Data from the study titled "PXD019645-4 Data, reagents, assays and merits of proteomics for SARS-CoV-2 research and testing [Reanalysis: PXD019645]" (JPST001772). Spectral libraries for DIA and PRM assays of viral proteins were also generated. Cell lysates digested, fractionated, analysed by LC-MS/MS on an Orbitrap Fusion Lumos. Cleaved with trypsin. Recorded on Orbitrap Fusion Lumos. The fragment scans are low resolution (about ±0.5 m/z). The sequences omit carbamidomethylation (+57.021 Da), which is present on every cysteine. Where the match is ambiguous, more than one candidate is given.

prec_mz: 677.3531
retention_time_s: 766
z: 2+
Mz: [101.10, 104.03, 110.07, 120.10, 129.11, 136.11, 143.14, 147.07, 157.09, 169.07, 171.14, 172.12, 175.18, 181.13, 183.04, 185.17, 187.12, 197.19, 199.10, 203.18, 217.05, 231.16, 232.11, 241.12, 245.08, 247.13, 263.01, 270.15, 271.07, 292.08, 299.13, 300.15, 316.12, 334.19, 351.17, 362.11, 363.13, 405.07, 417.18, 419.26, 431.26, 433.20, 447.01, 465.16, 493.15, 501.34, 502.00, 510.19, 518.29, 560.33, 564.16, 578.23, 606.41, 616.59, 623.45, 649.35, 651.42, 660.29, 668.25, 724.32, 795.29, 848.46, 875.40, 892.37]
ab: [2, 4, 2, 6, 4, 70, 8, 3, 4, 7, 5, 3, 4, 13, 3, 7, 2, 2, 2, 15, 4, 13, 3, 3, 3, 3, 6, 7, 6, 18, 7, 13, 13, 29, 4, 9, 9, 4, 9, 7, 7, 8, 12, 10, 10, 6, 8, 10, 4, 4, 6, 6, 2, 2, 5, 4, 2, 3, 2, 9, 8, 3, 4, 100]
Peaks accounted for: 175.18 y1 | 232.11 y2 | 363.13 y3 | 510.19 y4 | 724.32 y6 | 795.29 y7 | 892.37 y8 | 447.01 y8(2+) | 171.14 b2 | 334.19 b3 | 157.09 y1-H2O | 493.15 y4-NH3 | 875.40 y8-NH3 | 316.12 b3-H2O | 143.14 a2 | 104.03 M immonium | 120.10 F immonium | 136.11 Y immonium
Best candidate: GLYQPATIFMGR - 0.99
Mods: none | Chemical formula: C62H96N16O16S | Calculated mass: 1352.6911 Da | Matched intensity: 54% | Bond coverage: 9 of 11 | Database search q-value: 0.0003 | Observed mass: 1352.692 Da | Order not fixed by the main ion series: G1-L2, T7-I8